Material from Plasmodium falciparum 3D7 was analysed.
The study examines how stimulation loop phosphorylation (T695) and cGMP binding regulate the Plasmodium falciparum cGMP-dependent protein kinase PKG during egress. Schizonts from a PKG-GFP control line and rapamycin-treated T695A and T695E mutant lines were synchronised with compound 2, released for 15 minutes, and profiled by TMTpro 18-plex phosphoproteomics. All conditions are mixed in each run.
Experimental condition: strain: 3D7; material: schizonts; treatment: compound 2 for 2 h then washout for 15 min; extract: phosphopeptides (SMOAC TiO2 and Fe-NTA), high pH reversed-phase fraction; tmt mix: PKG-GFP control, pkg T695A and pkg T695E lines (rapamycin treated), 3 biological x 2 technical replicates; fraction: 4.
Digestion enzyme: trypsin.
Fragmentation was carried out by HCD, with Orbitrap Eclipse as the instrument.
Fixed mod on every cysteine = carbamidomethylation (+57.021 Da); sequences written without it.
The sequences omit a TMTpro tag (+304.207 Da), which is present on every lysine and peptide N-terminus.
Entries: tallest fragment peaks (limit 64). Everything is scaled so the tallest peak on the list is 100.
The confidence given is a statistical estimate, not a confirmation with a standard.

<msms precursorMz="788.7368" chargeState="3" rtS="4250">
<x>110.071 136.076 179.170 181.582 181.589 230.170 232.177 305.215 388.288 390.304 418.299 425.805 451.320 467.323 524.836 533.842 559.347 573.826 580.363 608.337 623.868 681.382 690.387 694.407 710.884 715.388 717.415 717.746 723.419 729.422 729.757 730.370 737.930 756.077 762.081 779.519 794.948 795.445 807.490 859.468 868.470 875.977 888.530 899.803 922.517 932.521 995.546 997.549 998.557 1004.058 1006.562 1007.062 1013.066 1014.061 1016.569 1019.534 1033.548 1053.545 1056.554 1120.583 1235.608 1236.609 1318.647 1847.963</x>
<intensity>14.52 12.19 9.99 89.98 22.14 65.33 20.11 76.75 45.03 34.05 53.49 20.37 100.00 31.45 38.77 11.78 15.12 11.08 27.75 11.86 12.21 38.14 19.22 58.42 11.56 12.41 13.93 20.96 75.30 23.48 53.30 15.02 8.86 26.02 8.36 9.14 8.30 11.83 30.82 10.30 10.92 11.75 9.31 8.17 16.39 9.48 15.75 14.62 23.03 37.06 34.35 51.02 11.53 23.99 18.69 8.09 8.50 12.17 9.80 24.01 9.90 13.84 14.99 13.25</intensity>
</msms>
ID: IKT[Phospho]DS[Phospho]EDINEK 99%
Molecular formula: C77[13C]21H167N17[15N]6O38P2
Theoretical neutral mass: 2363.1844 Da
Error: +1.8 ppm
Backbone bonds with an ion: 8 of 10
Protein match: Poly(A) RNA polymerase mitochondrial-like central palm domain-containing protein (PF3D7_1227400, Q8I5E4)
Residues: 837-847
Species: Plasmodium falciparum
Fragment annotation: {"451.32": "y1", "580.36": "y2", "694.41": "y3", "807.49": "y4", "922.52": "y5", "418.30": "b1", "425.81": "b2++", "573.83": "b4++", "1033.55": "y6-H2O", "1120.58": "y7-H3PO4", "1235.61": "y8-H3PO4", "467.32": "b3-H3PO4++", "524.84": "b4-H3PO4++", "608.34": "b5-H3PO4++", "730.37": "b7-H3PO4++", "390.30": "a1", "756.08": "p-H3PO4+++", "305.22": "tag ion", "1236.61": "y8-H3PO4 M+1"}